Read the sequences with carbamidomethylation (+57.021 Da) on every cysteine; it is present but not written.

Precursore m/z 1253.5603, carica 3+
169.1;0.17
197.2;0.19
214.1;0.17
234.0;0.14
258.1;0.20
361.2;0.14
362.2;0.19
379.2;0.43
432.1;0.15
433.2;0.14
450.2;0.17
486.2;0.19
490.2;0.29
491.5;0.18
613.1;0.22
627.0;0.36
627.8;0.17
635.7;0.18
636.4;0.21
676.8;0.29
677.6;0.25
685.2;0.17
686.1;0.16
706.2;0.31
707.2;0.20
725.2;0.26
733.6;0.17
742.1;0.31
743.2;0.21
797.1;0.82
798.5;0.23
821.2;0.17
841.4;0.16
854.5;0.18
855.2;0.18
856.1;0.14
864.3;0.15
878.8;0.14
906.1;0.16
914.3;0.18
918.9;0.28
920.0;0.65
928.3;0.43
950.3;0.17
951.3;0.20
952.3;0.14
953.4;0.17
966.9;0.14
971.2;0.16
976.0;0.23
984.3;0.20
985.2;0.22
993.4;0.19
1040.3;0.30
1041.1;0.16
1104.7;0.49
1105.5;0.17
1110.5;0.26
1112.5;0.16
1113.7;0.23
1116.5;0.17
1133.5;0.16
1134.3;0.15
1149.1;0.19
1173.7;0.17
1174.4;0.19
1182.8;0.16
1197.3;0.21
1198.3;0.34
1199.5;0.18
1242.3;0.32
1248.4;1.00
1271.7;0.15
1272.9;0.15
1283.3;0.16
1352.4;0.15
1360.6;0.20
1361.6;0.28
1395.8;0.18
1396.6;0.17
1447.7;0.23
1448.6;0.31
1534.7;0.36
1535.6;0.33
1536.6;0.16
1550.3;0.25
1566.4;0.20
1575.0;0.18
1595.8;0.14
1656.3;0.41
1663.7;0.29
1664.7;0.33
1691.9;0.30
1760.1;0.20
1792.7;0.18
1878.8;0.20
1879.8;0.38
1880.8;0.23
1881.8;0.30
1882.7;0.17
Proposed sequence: QLHAYEVEYHVLQDELQESSYSCEDSETLEK (very strong)
Modifications: only the fixed ones; Chemical formula: C161H240N40O62S; Intensity explained: 29%; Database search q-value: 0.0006; Protein: TBC1 domain family member 4 (TBC1D4, O60343); Position in protein: 1171-1201; Organism: Homo sapiens; Order not shown by the fragments: Q1-H3, Y5-V7, E8-Y9, V11-E15, L16-Q17, S26-E27, T28-K31
Ions assigned: {"490.2": "y4", "706.2": "y6", "821.2": "y7", "950.3": "y8", "1110.5": "y9", "1197.3": "y10", "1360.6": "y11", "1447.7": "y12", "1534.7": "y13", "1663.7": "y14", "379.2": "b3", "450.2": "b4", "841.4": "b7", "1133.5": "b9", "635.7": "b10++", "928.3": "b15++", "258.1": "y2-H2O", "361.2": "b3-H2O", "362.2": "b3-NH3", "432.1": "b4-H2O", "725.2": "b6-NH3", "1116.5": "b9-NH3", "918.9": "b15-H2O++", "214.1": "a2", "613.1": "b5 or b15-H2O+++", "742.1": "b12++ or b6", "1535.6": "y13 M+1", "1664.7": "y14 M+1"}

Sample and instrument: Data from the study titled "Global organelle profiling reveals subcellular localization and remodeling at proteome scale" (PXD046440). Species listed for the study: Homo sapiens and Human coronavirus OC43. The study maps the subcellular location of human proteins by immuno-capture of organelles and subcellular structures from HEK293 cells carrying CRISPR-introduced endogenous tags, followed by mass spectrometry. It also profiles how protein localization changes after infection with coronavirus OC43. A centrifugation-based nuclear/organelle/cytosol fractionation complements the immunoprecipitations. The peptides come from proteins digested with trypsin. Instrument: Orbitrap Fusion Lumos (fragmentation by HCD). Fragment m/z values are accurate only to about 0.5.